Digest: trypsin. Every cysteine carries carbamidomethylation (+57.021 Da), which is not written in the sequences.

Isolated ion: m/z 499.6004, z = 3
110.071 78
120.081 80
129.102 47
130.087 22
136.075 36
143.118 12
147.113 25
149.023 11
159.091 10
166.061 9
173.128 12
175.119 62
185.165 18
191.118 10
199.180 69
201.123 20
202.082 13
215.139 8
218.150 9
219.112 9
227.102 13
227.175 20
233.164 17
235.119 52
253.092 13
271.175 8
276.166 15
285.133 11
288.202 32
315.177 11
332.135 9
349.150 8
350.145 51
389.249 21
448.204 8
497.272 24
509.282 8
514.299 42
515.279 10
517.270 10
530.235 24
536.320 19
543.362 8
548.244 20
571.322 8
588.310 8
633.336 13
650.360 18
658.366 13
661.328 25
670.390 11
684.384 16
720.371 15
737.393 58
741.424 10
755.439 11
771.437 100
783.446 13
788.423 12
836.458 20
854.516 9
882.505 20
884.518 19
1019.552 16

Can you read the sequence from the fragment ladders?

With m/z 499.6004 and charge 3+, the precursor has a neutral mass of 1495.779 Da.

Reading from the C-terminal end, the y series starts at water plus a proton (19.018):
y1 175.119: +156.101 = R
y2 276.166: +101.047 = T
y3 389.249: +113.083 = L/I
y4 536.320: +147.071 = F
y5 650.360: +114.040 = N
y6 737.393: +87.033 = S
y7 836.458: +99.065 = V
From the end of the y ladder to the whole peptide (MH+): 660.33 = residues left unassigned

The b ions, taken from the N-terminus, build up from a proton (1.007):
b2 235.119: +234.112 = a gap, perhaps A + Y, or F + S, or H + P
b3 350.145: +115.026 = D
b5 548.244: +198.099 = a gap, perhaps P + T
b6 661.328: +113.084 = L/I

What the steps support is (234.112 Da)D(198.099 Da)LVSNFLTR; they leave the rest open. Read L as L or I.

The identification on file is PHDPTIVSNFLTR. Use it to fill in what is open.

Gap 234.112 -> PH (234.112)
Gap 198.099 -> PT (198.100)
Total: 1495.778 Da calculated, 1495.779 Da from the precursor.

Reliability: very high
Fragment matches: 175.119 y1; 276.166 y2; 389.249 y3; 536.320 y4; 650.360 y5; 737.393 y6; 836.458 y7; 235.119 b2; 350.145 b3; 548.244 b5; 661.328 b6; 633.336 y5-NH3; 720.371 y6-NH3; 332.135 b3-H2O; 530.235 b5-H2O; 202.082 int SN; 215.139 int TI; 253.092 int HD; 349.150 int SNF; 110.071 imm. H; 120.081 imm. F